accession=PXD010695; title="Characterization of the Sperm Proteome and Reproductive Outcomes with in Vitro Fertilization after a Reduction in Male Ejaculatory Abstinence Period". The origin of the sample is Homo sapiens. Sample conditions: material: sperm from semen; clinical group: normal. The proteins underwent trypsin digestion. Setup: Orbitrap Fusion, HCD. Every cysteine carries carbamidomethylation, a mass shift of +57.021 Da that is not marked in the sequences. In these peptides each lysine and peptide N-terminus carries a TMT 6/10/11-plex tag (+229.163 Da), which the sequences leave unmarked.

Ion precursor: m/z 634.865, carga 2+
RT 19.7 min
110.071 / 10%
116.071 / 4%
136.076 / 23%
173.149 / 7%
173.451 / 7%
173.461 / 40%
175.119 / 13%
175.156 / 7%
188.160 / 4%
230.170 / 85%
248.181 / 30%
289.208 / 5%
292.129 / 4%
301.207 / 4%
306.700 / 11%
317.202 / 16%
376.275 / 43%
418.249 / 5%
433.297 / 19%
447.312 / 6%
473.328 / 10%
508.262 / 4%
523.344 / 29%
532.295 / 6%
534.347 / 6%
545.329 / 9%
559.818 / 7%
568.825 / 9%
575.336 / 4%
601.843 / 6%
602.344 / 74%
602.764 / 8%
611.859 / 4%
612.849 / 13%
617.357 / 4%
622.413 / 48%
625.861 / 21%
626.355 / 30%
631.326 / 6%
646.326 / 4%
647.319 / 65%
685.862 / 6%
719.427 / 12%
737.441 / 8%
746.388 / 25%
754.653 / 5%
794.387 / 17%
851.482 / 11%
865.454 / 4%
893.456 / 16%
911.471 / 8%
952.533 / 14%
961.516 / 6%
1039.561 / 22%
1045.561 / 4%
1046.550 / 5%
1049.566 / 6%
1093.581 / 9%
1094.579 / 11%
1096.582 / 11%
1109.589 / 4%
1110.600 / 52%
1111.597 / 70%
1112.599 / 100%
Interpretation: STNDVFK
Est. probability: 0.99
Other candidates: none
Calculated mass: 1267.7178 Da | Matched intensity: 39%
Labelled peaks:
230.170  cleaved tag
289.208  a1+
317.202  b1+
376.275  y1+
418.249  b2+
523.344  y2+
532.295  b3+
622.413  y3+
625.861  p-H2O++
626.355  p-NH3++
647.319  b4+
719.427  y4-H2O+
737.441  y4+
746.388  b5+
851.482  y5+
893.456  b6+
952.533  y6+